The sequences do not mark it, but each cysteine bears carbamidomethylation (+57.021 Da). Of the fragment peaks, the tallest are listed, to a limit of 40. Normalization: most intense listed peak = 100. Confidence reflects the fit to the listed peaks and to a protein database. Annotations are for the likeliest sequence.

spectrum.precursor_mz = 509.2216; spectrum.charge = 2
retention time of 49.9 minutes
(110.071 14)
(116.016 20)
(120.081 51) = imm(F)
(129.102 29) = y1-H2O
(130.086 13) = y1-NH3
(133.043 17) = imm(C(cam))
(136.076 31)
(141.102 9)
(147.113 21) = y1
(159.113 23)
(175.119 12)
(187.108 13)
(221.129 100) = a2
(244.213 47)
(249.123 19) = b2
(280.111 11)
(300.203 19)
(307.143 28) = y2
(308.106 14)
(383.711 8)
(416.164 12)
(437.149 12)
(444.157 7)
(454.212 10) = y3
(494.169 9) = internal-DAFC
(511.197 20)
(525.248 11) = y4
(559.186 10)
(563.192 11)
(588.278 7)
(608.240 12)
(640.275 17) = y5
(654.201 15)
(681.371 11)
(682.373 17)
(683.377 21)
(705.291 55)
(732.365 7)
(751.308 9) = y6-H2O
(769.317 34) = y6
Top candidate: TFEDAFCK 99%
Mods: only the fixed ones
Chemical formula: C45H64N10O15S
Precursor mass error: +1.3 ppm
Intensity explained: 46%
Protein: Cullin, putative (EHI_118180, C4LZ01)
Residues: 194-201
Protein's organism: Entamoeba histolytica
Measured neutral mass: 1016.429 Da

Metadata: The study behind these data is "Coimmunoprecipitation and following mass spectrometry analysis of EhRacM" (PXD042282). The biological source of the sample is Entamoeba histolytica HM-1:IMSS. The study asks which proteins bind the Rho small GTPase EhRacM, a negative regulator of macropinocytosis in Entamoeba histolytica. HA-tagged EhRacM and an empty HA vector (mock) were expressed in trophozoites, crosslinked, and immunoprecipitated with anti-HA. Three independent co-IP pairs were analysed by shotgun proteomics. Recorded for this sample: strain: HM-1:IMSS; material: trophozoites; genotype: empty vector (pEhEx-HA mock); treatment: DSP crosslinking; medium: BIS medium; extract: anti-HA co-immunoprecipitation eluate. Protease for the digest: trypsin. The measurements were made on Orbitrap Fusion Lumos.